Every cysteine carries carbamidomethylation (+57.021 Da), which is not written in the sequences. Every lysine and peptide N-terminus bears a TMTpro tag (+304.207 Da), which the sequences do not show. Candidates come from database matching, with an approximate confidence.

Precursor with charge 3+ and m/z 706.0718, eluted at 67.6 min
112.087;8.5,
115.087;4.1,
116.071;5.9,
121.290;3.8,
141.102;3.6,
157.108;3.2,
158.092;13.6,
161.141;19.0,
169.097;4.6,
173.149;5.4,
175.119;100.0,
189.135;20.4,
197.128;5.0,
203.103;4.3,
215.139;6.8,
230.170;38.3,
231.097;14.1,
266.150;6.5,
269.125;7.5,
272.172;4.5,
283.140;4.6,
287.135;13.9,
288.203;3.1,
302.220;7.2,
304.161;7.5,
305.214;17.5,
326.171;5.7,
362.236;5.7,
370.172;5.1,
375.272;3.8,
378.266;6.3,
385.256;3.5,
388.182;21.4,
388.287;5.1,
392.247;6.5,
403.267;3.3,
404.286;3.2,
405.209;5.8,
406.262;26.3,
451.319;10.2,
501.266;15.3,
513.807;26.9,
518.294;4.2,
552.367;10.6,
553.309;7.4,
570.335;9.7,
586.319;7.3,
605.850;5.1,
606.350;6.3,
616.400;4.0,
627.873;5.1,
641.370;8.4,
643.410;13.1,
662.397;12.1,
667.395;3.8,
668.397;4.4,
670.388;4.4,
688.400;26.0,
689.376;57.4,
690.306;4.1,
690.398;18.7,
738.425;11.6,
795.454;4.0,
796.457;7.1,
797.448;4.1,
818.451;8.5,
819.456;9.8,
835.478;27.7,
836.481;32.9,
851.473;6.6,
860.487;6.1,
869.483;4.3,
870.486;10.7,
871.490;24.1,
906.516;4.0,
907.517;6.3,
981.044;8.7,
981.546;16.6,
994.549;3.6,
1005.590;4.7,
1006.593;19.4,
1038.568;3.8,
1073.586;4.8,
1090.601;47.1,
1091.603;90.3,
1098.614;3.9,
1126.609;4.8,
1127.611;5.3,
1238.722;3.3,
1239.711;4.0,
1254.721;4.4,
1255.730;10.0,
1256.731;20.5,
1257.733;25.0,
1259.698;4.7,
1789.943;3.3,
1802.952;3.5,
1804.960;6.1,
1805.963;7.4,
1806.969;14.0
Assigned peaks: 175.119 [y1+]; 288.203 [y2+]; 570.335 [y5+]; 641.370 [y6+]; 738.425 [y7+]; 835.478 [y8+]; 906.516 [y9+]; 1090.601 [y11+]; 392.247 [b1+]; 513.807 [b4++]; 605.850 [b6++]; 157.108 [y1-H2O+]; 158.092 [y1-NH3+]; 553.309 [y5-NH3+]; 818.451 [y8-NH3+]; 266.150 [int(APP)]; 283.140 [int(PAN)]; 112.087 [immonium R-NH3]; 305.214 [whole tag]; 606.350 [b6++ 13C]
Likeliest peptide: SSKDPSAPPAPANLR
Conf.: 99%
PTMs: only the fixed ones
Calculated monoisotopic mass: 2115.1933 Da
Share of listed intensity explained: 28%
Bond coverage: 9 of 14
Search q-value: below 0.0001
Probable second peptide in the scan: TPIQDTK/2 at m/z 705.93, with 451.319 [y1+]; 552.367 [y2+]; 616.400 [b3+]; 667.395 [y3+]; 795.454 [y4+]; 1005.590 [y6+]

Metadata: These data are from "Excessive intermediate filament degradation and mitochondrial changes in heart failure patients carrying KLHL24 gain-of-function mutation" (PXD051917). The sample originates from Homo sapiens. Proteolysis: trypsin. Fragmentation by HCD; spectra measured on Orbitrap Exploris 480.